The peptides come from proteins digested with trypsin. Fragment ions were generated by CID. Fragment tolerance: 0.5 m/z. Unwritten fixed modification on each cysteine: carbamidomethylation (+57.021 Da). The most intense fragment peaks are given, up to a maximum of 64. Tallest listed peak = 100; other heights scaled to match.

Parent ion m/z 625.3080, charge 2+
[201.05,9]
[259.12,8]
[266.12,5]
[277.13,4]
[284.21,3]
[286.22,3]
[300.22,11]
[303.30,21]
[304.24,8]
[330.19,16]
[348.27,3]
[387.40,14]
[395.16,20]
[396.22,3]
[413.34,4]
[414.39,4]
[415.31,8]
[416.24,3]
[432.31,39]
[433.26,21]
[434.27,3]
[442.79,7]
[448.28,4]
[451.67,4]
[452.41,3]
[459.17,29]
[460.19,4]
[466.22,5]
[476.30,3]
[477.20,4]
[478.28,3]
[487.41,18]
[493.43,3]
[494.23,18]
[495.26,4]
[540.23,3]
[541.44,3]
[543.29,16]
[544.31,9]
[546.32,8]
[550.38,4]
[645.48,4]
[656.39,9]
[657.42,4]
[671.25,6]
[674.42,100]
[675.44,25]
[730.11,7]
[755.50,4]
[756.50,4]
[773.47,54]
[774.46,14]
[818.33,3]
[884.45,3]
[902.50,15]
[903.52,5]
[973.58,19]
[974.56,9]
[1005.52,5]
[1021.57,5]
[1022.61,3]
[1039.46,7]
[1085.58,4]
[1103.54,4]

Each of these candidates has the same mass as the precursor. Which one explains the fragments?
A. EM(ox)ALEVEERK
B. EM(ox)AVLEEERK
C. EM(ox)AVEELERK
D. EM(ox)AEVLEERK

Pick D, EM(ox)AEVLEERK. Looking at matched b and y ions, we get 12 for A, 10 for B, 11 for C and 14 for D.

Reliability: high, 99%
Assigned peaks:
- 303.30: y2
- 432.31: y3
- 674.42: y5
- 773.47: y6
- 387.40: y6 2+
- 902.50: y7
- 973.58: y8
- 487.41: y8 2+
- 277.13: b2
- 348.27: b3
- 477.20: b4
- 818.33: b7
- 286.22: y2-NH3
- 415.31: y3-NH3
- 543.29: y4-H2O
- 656.39: y5-H2O
- 755.50: y6-H2O
- 884.45: y7-H2O
- 259.12: b2-H2O
- 330.19: b3-H2O
- 459.17: b4-H2O
- 671.25: b6-H2O
- 1085.58: b9-H2O
- 675.44: y5 isotope
- 774.46: y6 isotope
- 903.52: y7 isotope
- 974.56: y8 isotope